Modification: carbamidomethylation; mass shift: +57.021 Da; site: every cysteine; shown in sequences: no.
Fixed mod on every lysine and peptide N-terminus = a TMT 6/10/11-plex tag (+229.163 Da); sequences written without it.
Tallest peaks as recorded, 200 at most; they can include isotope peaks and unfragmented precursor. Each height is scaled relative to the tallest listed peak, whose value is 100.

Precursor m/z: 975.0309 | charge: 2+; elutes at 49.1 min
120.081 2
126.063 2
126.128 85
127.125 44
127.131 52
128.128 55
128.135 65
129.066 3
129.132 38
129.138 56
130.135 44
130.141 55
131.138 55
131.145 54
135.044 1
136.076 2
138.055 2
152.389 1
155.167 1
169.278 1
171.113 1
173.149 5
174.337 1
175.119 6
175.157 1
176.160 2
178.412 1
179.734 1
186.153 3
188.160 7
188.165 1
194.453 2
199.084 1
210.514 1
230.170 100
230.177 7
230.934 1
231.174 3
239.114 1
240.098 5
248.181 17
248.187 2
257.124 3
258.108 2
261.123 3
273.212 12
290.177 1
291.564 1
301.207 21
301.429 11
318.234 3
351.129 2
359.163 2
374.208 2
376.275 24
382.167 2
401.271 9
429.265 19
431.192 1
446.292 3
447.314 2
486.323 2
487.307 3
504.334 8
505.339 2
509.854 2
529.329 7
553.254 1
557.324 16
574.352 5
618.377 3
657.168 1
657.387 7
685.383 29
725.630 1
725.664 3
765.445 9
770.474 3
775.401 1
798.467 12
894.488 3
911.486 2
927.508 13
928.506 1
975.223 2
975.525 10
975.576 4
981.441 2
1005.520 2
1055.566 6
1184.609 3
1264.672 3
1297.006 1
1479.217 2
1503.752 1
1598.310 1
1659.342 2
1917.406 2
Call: AQQQLEQEFNQK
How sure: 99%
Lower-ranked matches: none in contention
Elemental formula: C79[13C]8H139N21[15N]2O27
Precursor error: +2.7 ppm
Cleavages seen: 11 of 11
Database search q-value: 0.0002
Source protein: Rab GTPase-binding effector protein 1 (Rabep1, O35551)
Protein positions: 31-42
Ion assignments:
ion	m/z
immonium F	120.081
reporter ion	126.128
reporter ion	127.125
reporter ion	127.131
reporter ion	128.128
reporter ion	128.135
reporter ion	129.132
reporter ion	129.138
reporter ion	130.135
reporter ion	130.141
reporter ion	131.138
reporter ion	131.145
intact tag	230.170
intact tag M+1	231.174
int. EQ-H2O	240.098
int. QQ	257.124
int. EQ	258.108
a1	273.212
b1	301.207
y1	376.275
a2	401.271
b2	429.265
y2-H2O	486.323
y2-NH3	487.307
y2	504.334
y2 M+1	505.339
a3	529.329
b3	557.324
y3	618.377
a4	657.387
b4	685.383
y4	765.445
a5	770.474
b5	798.467
y5	894.488
b6	927.508
b6 M+1	928.506
y6-NH3	1005.520
b7	1055.566
b8	1184.609
y8	1264.672
y10-NH3	1503.752

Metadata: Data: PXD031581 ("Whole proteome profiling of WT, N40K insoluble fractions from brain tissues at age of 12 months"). The material is from Mus musculus. Conditions of this sample: run type: fraction series; material: hippocampus; time: 12 months of age; extract: RIPA-insoluble fraction (8 M urea, 2% SDS); tmt mix: wild type and N40K transgenic; fraction: 33. Protease for the digest: trypsin. Acquired on Q Exactive HF with HCD.